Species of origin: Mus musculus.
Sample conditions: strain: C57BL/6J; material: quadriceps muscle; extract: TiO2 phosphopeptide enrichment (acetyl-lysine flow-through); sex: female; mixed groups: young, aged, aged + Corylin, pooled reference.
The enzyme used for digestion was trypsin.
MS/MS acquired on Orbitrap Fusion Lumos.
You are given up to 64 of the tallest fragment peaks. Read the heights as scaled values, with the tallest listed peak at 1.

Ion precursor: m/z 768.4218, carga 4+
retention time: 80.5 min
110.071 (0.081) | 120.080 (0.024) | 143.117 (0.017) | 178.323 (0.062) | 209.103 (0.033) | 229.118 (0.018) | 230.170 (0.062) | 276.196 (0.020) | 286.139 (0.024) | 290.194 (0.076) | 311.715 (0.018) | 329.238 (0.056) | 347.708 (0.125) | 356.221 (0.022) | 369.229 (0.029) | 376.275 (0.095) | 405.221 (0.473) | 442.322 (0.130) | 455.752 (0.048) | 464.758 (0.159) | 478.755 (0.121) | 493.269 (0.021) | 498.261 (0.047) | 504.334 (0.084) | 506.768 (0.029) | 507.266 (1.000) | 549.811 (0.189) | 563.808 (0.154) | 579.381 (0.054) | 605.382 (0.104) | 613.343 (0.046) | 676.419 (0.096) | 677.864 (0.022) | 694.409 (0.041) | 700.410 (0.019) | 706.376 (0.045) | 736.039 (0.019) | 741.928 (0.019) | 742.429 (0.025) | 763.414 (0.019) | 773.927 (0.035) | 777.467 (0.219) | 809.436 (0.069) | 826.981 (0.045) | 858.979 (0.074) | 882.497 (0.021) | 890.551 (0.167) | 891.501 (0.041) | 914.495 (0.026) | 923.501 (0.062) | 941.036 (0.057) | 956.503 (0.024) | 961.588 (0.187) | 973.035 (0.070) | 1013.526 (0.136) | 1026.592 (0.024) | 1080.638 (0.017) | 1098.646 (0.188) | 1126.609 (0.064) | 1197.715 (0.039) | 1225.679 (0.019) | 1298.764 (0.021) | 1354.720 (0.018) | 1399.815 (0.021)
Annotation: y1 +K(tmt) at 376.275 | y2 +Q at 504.334 | y3 +T at 605.382 | y4 +A at 676.419 | y5 +T at 777.467 | y6 +I at 890.551 | y7 +A at 961.588 | y8 +H at 1098.646 | y9 +V at 1197.715 | y10 +T at 1298.764 | y11 +T at 1399.815 | y11++ at 700.410 | y12++ +M(ox) at 773.927 | y14++ +GL at 858.979 | y15++ +E at 923.501 | y16++ +V at 973.035 | b1 +(tmt)-V at 329.238 | b2 +I at 442.322 | b3 +H at 579.381 | b3++ at 290.194 | b4 +D at 694.409 | b4++ at 347.708 | b5 +N(deam) at 809.436 | b5++ at 405.221 | b6 +F at 956.503 | b6++ at 478.755 | b7 +G at 1013.526 | b7++ at 507.266 | b8 +I at 1126.609 | b8++ at 563.808 | b9 +V at 1225.679 | b9++ at 613.343 | b10 +E at 1354.720 | b10++ at 677.864 | b11++ +G at 706.376 | y8-H2O at 1080.638 | y12-CH4SO++ at 741.928 | y14-CH4SO++ at 826.981 | y15-CH4SO++ at 891.501 | y15-H2O++ at 914.495 | y16-CH4SO++ at 941.036 | b7-H2O++ at 498.261 | int(HA) at 209.103 | int(VE) at 229.118 | int(VEG) at 286.139 | imm H at 110.071 | imm F at 120.080 | tag ion at 230.170 | y12-CH4SO++ iso1 at 742.429
Candidate peptides:
1. (tmt)-VIHDN(deam)FGIVEGLM(ox)TTVHAITATQK(tmt)	0.99
Calculated mass: 3069.6575 Da; Intensity explained: 87%; Bonds covered: 23 of 23; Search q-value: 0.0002; Residues whose order the peaks leave open: none